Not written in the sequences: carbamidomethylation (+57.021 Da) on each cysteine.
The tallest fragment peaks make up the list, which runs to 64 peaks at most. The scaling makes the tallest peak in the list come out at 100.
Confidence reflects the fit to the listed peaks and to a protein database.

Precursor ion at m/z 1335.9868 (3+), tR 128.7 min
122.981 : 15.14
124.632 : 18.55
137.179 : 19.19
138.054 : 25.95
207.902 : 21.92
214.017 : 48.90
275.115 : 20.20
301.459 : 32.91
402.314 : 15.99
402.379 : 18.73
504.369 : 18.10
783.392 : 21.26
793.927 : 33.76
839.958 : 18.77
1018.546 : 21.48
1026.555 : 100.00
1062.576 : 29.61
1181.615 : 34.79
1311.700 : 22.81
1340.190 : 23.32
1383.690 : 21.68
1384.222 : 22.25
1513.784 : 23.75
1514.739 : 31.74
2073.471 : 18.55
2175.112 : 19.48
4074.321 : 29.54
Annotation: {"y13++": 793.93, "y18++": 1026.56, "y24++": 1311.70, "y25++ +G": 1340.19, "y28++ +PYS": 1513.78}
Rank 1: GPYSNPYSNPYSGPYPAAAPPLSAPNYPTISRPLICR
How sure: low

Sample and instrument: The sample comes from Sus scrofa domesticus. The enzyme used for digestion was trypsin. The instrument was Q Exactive HF, and the fragmentation method was HCD.